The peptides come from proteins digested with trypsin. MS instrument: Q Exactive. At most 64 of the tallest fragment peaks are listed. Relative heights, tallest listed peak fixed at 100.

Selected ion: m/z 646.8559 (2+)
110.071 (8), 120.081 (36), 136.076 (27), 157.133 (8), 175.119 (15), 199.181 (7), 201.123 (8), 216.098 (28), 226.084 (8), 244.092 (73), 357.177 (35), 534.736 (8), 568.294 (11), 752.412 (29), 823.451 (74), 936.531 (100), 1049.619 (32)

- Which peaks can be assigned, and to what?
  y8+ = 936.531; y7+ = 823.451; b2+ = 244.092; b3+ = 357.177; y9+ = 1049.619; y6+ = 752.412; a2+ = 216.098; imm Y = 136.076; y1+ = 175.119; y4+ = 568.294; b2-H2O+ = 226.084

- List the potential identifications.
  NEILAALYMVR
Confidence in the match: 0.99

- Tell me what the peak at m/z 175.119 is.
  m/z 175.119 is y1+: the last residue (R), charge 1+.

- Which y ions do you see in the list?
  y1, y4, y6, y7, y8 and y9.